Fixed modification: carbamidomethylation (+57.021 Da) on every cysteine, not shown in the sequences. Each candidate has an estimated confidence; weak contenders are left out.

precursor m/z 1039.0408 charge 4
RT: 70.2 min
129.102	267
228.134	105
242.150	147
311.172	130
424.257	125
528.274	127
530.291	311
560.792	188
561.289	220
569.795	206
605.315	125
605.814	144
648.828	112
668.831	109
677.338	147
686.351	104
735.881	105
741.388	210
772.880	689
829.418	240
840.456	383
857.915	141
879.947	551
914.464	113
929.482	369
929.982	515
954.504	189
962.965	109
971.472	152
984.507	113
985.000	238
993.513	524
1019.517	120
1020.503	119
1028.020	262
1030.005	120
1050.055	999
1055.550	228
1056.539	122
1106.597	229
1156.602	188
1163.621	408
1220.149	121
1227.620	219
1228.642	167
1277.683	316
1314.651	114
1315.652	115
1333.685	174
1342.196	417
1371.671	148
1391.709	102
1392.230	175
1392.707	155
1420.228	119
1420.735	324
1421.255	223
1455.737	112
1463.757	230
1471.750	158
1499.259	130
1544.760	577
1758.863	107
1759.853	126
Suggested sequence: KINSSPNVNTTASGVEDLNIIQVTIPDDDNERLSKVEK (confidence 99%)
Modifications: none
Elemental formula: C175H294N50O66
Monoisotopic mass: 4152.1186 Da
Precursor error: +3.7 ppm
Intensity explained: 86%
Protein: General transcription factor II-I (GTF2I, P78347)
Position in protein: 827-864
Organism: Homo sapiens
Residues the ladder does not order: K1-S5, P6-N7, P26-K38
Fragment ions:
129.102	y(1)-H2O
228.134	IN internal
242.150	IQ internal
311.172	PNV internal
528.274	b(10)^2
530.291	b(5)
569.795	b(11)-H2O^2
605.315	b(12)-H2O^2
605.814	b(12)-NH3^2
648.828	b(13)-H2O^2
677.338	b(14)-H2O^2
686.351	b(14)^2
735.881	b(15)^2
741.388	b(7)
772.880	y(13)^2
829.418	y(14)^2
840.456	b(8)
857.915	b(17)^2
879.947	y(15)^2
914.464	b(18)^2
929.482	y(16)^2
929.982	y(16)^2+i
954.504	b(9)
962.965	b(19)-NH3^2
971.472	b(19)^2
984.507	y(17)-H2O^2
985.000	y(17)-NH3^2
993.513	y(17)^2
1019.517	b(20)-NH3^2
1028.020	b(20)^2
1050.055	y(18)^2
1055.550	b(10)
1106.597	y(19)^2
1156.602	b(11)
1163.621	y(20)^2
1220.149	y(21)^2
1227.620	b(12)
1277.683	y(22)^2
1314.651	b(13)
1315.652	y(11)-NH3
1333.685	y(23)-NH3^2
1342.196	y(23)^2
1371.671	b(14)
1391.709	y(24)^2
1420.228	y(25)^2
1420.735	y(25)^2+i
1463.757	y(26)^2
1499.259	y(27)^2
1544.760	y(13)
1758.863	y(15)
1759.853	y(15)+i

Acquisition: Organism(s): Homo sapiens. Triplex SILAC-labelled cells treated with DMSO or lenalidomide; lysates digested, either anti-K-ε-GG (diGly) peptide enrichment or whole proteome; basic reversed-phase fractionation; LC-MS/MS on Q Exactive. Sample conditions: extract: whole proteome; method: triplex SILAC (light/medium/heavy), basic reversed-phase fractionation, Q Exactive; silac mix: light DMSO, medium lenalidomide 1 uM, heavy lenalidomide 10 uM; fraction: 06. Digestion protease: trypsin. Fragmentation: HCD.